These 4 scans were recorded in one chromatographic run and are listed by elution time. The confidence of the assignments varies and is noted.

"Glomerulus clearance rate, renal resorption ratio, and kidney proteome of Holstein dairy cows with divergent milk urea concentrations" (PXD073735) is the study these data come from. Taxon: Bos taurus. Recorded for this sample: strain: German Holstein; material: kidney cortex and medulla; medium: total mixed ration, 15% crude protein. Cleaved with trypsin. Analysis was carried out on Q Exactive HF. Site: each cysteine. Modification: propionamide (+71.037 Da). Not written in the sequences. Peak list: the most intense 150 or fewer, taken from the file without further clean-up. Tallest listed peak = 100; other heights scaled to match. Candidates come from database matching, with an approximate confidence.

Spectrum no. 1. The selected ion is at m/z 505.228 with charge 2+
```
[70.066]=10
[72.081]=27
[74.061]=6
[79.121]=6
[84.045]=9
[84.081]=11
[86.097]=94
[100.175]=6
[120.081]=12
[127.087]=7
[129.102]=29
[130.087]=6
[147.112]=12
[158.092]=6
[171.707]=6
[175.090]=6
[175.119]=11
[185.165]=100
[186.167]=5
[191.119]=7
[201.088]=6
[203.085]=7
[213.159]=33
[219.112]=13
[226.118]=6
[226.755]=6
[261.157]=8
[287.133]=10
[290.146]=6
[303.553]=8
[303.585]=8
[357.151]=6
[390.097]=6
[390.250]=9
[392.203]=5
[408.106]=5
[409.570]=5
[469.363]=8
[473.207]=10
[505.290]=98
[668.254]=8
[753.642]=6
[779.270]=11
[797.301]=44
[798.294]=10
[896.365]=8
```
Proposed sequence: none found

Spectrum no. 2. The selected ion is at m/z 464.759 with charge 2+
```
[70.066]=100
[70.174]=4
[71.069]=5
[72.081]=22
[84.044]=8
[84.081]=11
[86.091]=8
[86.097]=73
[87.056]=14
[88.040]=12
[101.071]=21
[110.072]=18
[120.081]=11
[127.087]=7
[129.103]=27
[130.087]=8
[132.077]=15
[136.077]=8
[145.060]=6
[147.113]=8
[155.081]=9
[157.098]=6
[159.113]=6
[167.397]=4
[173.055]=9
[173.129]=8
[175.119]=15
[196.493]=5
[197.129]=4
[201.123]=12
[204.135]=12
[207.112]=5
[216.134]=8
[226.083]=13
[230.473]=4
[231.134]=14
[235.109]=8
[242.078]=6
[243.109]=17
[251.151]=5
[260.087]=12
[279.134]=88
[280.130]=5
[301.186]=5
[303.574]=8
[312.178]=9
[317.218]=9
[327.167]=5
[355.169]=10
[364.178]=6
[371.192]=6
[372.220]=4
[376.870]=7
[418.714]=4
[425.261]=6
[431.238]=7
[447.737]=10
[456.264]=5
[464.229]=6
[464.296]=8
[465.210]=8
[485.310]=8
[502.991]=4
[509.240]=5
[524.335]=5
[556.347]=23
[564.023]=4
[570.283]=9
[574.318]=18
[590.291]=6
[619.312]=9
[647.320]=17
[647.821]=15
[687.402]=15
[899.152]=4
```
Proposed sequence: KELDAAPGK [possible]
Ions assigned:
y1	147.113
y2	204.135
y3	301.186
y4	372.220
y1-H2O	129.103
y1-NH3	130.087
internal LDAA	371.192
imm. P	70.066
imm. E-H2O	84.044
imm. K-NH3	84.081
imm. L/I	86.097
imm. D	88.040
imm. P isotope	71.069

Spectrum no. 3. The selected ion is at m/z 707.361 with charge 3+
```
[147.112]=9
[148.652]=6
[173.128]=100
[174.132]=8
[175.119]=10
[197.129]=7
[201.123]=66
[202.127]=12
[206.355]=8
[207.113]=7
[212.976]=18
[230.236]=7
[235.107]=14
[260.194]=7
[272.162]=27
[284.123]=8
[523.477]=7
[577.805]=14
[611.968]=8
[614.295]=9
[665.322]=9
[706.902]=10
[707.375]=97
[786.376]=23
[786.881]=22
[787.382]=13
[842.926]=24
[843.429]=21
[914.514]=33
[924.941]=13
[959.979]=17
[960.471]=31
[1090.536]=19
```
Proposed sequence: not identified

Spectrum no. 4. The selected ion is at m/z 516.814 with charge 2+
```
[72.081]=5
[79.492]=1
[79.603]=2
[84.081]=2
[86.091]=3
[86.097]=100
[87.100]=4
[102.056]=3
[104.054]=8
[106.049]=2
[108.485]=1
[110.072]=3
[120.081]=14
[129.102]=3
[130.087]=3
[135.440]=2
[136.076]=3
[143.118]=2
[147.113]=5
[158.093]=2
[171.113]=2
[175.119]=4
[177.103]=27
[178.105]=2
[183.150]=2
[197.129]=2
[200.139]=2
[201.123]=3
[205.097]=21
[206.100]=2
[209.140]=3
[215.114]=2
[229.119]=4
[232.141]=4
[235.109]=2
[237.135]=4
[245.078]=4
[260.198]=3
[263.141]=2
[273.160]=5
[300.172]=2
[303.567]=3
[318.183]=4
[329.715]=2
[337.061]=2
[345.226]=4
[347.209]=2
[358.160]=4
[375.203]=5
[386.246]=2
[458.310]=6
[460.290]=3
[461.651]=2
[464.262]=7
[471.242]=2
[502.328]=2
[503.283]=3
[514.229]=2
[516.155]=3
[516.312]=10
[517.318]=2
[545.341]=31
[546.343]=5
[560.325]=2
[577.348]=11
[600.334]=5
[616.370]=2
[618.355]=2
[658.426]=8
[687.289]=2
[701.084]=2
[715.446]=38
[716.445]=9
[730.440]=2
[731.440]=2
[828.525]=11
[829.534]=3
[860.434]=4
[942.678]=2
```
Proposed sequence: no peptide assigned